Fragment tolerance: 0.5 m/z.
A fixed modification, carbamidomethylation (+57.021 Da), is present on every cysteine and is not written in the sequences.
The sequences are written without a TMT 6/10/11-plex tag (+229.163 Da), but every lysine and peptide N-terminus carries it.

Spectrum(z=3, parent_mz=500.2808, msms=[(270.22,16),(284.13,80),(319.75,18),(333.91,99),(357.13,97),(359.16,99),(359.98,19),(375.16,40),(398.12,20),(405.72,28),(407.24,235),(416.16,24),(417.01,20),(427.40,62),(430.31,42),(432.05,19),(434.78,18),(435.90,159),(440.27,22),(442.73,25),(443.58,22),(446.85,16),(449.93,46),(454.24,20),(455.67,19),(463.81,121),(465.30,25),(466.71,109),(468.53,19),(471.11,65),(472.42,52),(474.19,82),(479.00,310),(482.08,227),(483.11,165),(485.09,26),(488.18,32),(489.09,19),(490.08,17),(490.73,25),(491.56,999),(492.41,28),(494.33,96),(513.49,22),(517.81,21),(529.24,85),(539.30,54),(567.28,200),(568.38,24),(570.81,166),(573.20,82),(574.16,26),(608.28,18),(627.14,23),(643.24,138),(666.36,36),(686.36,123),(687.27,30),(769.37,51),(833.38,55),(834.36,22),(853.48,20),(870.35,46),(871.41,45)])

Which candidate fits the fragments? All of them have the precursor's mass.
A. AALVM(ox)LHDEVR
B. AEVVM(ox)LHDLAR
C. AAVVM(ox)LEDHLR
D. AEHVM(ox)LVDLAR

Answer: D, AEHVM(ox)LVDLAR. How many b and y ions match? 3 for A, 9 for B, 4 for C and 17 for D.

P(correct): 99%
Ions assigned: y3 359.16, y4 474.19, y5 573.20, y6 686.36, y7 833.38, y8++ 466.71, y9+++ 357.13, b2 430.31, b3 567.28, b3++ 284.13, b4 666.36, b4++ 333.91, b5++ 407.24, b6++ 463.81, b8++ 570.81, a3 539.30, p-H2O+++ 494.33, y3 isotope 359.98, b3 isotope 568.38, y5 isotope 574.16, y6 isotope 687.27, y7 isotope 834.36